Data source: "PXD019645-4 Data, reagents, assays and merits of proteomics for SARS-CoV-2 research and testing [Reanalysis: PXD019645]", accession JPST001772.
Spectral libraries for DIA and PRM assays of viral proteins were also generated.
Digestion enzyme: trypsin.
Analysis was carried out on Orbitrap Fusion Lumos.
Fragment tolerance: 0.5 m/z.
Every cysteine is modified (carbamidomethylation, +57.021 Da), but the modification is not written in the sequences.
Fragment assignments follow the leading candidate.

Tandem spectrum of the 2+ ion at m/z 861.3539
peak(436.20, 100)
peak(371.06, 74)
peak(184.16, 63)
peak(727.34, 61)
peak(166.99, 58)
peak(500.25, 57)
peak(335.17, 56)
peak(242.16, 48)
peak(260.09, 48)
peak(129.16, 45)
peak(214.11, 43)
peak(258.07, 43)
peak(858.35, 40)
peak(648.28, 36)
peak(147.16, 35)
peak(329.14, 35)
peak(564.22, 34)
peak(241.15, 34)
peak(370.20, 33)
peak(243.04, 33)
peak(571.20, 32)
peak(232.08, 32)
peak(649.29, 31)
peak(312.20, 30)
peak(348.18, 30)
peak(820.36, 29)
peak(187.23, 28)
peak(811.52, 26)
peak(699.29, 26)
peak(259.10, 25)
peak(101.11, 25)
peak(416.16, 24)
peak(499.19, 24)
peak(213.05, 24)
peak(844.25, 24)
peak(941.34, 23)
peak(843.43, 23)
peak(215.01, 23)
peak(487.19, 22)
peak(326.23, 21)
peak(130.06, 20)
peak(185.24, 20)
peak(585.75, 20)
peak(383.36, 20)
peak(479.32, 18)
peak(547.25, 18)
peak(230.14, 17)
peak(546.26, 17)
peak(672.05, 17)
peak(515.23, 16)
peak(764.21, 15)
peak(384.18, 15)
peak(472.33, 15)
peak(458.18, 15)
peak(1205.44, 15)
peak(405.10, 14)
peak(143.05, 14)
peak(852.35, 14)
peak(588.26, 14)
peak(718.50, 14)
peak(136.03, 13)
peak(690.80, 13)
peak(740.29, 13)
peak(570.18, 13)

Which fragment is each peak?
101.11 [a1] | 129.16 [y1-H2O] | 136.03 [Imm-Y] | 147.16 [y1] | 232.08 [a2] | 242.16 [b2-H2O] | 260.09 [b2] | 335.17 [y3] | 370.20 [b3-H2O] | 371.06 [b3-NH3] | 436.20 [y4] | 499.19 [b4-H2O] | 500.25 [b4-NH3] | 546.26 [y5-H2O] | 547.25 [y5-NH3] | 564.22 [y5] | 570.18 [b5-H2O] | 571.20 [b5-NH3] | 588.26 [b5] | 699.29 [b6-H2O] | 727.34 [y6] | 852.35 [p-H2O++] | 858.35 [y7] | 1205.44 [y10]

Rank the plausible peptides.
#1 QMQEAEM[+15.9949]MYQTGMK - high, 95%